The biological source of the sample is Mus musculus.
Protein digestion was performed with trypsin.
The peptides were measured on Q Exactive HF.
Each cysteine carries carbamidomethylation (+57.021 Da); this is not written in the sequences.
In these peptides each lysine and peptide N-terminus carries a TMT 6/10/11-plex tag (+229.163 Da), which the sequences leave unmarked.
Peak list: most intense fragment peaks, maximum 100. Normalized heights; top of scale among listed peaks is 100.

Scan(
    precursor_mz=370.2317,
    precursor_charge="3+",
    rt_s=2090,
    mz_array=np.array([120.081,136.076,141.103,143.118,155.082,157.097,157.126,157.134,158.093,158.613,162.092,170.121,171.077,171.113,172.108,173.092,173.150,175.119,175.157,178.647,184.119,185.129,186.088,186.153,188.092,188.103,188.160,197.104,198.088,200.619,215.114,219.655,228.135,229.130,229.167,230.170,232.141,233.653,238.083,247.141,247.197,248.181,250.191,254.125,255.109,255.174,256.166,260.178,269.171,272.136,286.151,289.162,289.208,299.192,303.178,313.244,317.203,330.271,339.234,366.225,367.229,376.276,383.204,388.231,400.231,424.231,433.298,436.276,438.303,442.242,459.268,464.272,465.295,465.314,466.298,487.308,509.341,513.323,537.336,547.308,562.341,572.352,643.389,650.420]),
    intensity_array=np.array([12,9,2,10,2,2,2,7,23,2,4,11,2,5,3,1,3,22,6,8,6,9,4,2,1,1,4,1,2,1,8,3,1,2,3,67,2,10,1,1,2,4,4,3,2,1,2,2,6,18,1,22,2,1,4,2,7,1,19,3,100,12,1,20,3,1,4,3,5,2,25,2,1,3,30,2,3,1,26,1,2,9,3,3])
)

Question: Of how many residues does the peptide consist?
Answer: 9 residues in total.

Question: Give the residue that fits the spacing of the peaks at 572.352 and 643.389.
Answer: A gap of 71.037 fits alanine (A), residue mass 71.037.

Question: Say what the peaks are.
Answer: 175.12 y(1)+, 232.14 y(2)+, 289.16 y(3)+, 388.23 y(4)+, 459.27 y(5)+, 572.35 y(6)+, 643.39 y(7)+, 367.23 b(1)+, 184.12 b(1)++, 466.30 b(2)+, 233.65 b(2)++, 537.34 b(3)+, 269.17 b(3)++, 650.42 b(4)+, 158.09 y(1)-NH3+, 215.11 y(2)-NH3+, 272.14 y(3)-NH3+, 442.24 y(5)-NH3+, 339.23 a(1)+, 438.30 a(2)+, 509.34 a(3)+, 143.12 int(VA-CO), 157.10 int(VG), 157.13 int(AL-CO), 171.11 int(VA), 185.13 int(AL), 228.14 int(AVG), 256.17 int(ALA), 230.17 cleaved tag

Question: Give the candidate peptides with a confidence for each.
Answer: HVALAVGGR
ID confidence: 99%

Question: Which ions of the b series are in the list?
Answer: b1, b2, b3 and b4.

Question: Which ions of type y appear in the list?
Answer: y1, y2, y3, y4, y5, y6 and y7.

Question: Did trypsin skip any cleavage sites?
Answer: Missed sites: 0.

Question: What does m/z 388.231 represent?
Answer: Ion: y(4)+. m/z: 388.231. Corresponds to the last 4 residues (VGGR), charge 1+.